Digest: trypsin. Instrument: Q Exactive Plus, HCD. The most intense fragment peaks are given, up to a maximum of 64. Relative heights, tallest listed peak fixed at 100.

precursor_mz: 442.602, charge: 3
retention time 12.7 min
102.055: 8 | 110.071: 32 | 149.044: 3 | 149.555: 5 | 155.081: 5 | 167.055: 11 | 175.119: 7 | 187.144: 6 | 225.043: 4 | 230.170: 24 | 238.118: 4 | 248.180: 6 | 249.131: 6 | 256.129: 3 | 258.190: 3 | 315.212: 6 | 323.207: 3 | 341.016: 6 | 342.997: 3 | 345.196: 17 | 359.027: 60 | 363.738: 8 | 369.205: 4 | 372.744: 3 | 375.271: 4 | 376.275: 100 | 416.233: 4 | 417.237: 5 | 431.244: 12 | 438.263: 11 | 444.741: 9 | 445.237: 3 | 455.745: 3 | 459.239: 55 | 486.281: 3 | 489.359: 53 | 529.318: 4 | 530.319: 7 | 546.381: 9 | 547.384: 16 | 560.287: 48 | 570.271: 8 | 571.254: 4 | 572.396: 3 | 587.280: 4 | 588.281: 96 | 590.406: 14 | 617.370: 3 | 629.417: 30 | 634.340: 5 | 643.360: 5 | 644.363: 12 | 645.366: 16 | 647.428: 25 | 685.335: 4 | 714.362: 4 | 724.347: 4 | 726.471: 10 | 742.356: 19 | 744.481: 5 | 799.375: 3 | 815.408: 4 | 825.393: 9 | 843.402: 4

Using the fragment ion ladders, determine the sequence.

The precursor, m/z 442.602 with charge state 3+, has neutral mass 1324.784 Da.

y series, reading in from the C-terminus, initial value water plus a proton (19.018):
y1 376.275: +357.257 = K(+229.16)
y2 489.359: +113.084 = L/I
y3 546.381: +57.022 = G
End of the y ladder to MH+: 779.41 = a stretch of undetermined residues

b series (read from the N-terminus; start 1.007, a proton):
b1 345.196: +344.189 = D with the terminal +229.16
b2 416.233: +71.037 = A
b3 529.318: +113.085 = L/I
b4 643.360: +114.042 = N

Across the two ladders, b 643.360 to the complement of y 546.381: 137.06 = H

Spectrum assigned to (tmt)-DALNHGLK(tmt) (calc. 1324.787 Da). The steps do not tell L from I, so the letters chosen there are not shown by the ladders.

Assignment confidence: secure, 99%
Peak labels:
| m/z | ion |
|---|---|
| 376.28 | y1 |
| 489.36 | y2 |
| 110.07 | imm(H) |
| 230.17 | intact tag |
| 345.20 | b1 |
| 546.38 | y3 |
| 643.36 | b4 |
| 416.23 | b2 |
| 529.32 | b3 |